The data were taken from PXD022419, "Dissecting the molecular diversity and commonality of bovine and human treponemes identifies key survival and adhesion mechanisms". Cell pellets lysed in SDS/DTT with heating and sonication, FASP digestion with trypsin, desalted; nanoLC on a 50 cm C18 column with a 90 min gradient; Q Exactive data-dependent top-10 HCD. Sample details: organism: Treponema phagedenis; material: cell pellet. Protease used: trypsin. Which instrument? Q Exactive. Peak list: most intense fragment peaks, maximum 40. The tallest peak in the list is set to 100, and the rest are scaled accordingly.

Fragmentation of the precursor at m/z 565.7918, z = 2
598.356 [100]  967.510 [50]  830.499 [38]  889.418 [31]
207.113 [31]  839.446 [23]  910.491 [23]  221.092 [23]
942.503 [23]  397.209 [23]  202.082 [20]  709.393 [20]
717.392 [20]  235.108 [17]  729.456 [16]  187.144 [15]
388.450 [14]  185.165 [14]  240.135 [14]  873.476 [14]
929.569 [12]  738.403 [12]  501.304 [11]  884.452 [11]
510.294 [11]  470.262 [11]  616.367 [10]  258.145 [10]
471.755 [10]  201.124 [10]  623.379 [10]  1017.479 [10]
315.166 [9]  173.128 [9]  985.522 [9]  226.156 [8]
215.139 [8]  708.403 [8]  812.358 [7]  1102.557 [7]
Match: YGATDIISYK (prob. 0.99)
Bonds covered: 7 of 9; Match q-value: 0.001; Measured neutral mass: 1129.569 Da; Cleavage: one end was not made by the enzyme
Peaks accounted for: 967.51 -> y9, 839.45 -> y7, 910.49 -> y8, 221.09 -> b2, 397.21 -> y3, 738.40 -> y6, 510.29 -> y4, 623.38 -> y5